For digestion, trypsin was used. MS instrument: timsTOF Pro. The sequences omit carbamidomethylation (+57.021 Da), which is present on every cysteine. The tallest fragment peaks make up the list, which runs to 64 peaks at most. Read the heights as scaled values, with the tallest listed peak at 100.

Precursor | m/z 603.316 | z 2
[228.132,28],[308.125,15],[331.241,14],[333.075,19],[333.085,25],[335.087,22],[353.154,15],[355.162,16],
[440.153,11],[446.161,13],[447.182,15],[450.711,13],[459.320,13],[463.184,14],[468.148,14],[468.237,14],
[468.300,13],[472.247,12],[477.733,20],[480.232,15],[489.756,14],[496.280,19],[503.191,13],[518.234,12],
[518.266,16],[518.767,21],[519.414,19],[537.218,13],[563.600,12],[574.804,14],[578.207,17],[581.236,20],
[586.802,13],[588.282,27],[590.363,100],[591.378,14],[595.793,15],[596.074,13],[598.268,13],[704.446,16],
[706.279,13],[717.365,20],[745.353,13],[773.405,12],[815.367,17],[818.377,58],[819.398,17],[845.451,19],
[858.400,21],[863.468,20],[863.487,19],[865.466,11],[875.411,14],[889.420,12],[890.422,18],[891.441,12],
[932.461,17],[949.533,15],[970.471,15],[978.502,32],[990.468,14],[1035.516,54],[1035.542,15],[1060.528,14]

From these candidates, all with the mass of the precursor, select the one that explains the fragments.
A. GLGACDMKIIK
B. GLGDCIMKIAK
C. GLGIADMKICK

The peptide is GLGDCIMKIAK (B). Totals of matched b and y ions: 6 for A, 10 for B and 6 for C.

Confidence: 99%
Peak annotations: 590.36 y5, 978.50 y8, 228.13 b3, 333.09 int GDC, 858.40 b8-NH3, 518.77 y9++ isotope, 863.49 y7, 518.27 y9++, 1035.54 y9, 970.47 b9-H2O, 489.76 y8++, 574.80 y10++, 875.41 b8, 503.19 b5, 598.27 b6-H2O, 459.32 y4